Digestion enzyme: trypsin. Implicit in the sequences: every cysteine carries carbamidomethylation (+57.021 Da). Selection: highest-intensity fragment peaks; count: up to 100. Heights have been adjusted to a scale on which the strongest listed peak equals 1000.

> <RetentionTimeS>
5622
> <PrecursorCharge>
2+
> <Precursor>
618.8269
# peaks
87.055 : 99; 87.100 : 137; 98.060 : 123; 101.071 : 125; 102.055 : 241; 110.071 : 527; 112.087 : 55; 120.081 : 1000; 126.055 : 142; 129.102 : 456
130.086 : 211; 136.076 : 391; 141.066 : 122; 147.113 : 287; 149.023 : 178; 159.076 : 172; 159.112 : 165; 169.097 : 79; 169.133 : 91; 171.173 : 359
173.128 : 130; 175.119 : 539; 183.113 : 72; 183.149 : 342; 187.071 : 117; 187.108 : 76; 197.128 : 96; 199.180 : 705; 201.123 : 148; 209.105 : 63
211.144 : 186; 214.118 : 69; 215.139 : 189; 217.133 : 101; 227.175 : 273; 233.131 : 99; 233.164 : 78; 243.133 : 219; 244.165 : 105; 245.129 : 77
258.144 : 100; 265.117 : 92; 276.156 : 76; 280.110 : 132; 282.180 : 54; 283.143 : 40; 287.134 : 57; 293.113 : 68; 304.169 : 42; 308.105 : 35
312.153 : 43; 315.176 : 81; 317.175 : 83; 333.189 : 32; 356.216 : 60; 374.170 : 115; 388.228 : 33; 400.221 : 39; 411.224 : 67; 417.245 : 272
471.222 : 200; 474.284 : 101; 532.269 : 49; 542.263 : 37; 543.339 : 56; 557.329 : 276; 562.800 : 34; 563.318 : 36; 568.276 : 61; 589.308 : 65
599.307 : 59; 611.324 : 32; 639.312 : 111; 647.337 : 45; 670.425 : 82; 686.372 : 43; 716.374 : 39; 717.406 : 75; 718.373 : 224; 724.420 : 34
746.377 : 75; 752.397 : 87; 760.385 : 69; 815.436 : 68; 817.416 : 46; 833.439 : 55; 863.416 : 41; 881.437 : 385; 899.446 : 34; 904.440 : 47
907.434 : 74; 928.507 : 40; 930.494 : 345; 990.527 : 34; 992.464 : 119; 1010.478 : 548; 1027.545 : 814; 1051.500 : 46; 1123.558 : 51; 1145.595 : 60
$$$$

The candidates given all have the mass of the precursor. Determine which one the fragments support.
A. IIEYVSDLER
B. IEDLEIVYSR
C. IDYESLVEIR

Result: A, IIEYVSDLER. Counting the matched b and y ions gives 9 for A, 3 for B and 3 for C.

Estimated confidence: 0.99
Identified fragments:
- Imm-E, 102.06
- Imm-R-17, 112.09
- Imm-Y, 136.08
- y1, 175.12
- a2, 199.18
- b2, 227.18
- y2-17, 287.13
- b3, 356.22
- y3-17, 400.22
- y3, 417.25
- y4, 532.27
- y6, 718.37
- y7-18, 863.42
- y7, 881.44
- y8-18, 992.46
- y8, 1010.48
- y9, 1123.56
Apparently also in the isolation window: LPPPFEPAIEK, 2+, precursor 619.35. Ions: y1 147.11, b2 211.14, y2 276.16, y5 557.33, y6 686.37, y7 833.44, y8 930.49, y9 1027.55